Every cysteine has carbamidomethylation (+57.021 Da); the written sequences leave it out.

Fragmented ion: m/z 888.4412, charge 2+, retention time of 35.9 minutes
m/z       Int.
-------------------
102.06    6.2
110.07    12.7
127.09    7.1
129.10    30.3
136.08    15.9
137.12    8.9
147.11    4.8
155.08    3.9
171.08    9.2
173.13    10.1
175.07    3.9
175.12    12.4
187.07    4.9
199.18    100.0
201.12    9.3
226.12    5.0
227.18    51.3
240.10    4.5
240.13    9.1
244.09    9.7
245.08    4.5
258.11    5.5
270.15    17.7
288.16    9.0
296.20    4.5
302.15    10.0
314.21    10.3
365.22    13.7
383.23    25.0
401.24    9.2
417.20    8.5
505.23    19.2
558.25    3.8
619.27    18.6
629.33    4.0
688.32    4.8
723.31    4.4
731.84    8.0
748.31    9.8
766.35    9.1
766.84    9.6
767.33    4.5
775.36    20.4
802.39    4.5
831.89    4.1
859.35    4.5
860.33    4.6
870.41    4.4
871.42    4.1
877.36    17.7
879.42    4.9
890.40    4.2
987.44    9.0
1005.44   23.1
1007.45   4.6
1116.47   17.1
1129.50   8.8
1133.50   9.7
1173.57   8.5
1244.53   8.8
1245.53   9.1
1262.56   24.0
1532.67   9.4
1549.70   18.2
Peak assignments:
505.23 y5
619.27 y6
748.31 y7
877.36 y8
1005.44 y9
1133.50 y10
1262.56 y11
688.32 y12^2
731.84 y13^2
1549.70 y14
775.36 y14^2
831.89 y15^2
227.18 b2
314.21 b3
401.24 b4
245.08 y2-H2O
859.35 y8-H2O
860.33 y8-NH3
987.44 y9-H2O
1116.47 y10-NH3
558.25 y10-H2O^2
1244.53 y11-H2O
1245.53 y11-NH3
1532.67 y14-NH3
766.35 y14-H2O^2
766.84 y14-NH3^2
296.20 b3-H2O
383.23 b4-H2O
199.18 a2
879.42 prec-H2O^2
173.13 internal-IS-CO
175.07 internal-SS
187.07 internal-GE
201.12 internal-IS
240.10 internal-EQ-H2O
244.09 internal-EN
258.11 internal-EQ
270.15 internal-ISS-H2O
288.16 internal-ISS
417.20 internal-SSIE
102.06 immonium E
Candidates, best first:
1) IISSIEQKEENKGGED (0.99)
PTMs: none
Chemical formula: C73H122N20O31
Cleavages seen: 11 of 15
Organism: Homo sapiens
Measured neutral mass: 1774.868 Da
Order not fixed by the main ion series: K12-D16

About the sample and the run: Origin (species): Homo sapiens. Experimental condition: material: breast tumour tissue (FFPE) spiked with super-SILAC mix. These are HCD spectra.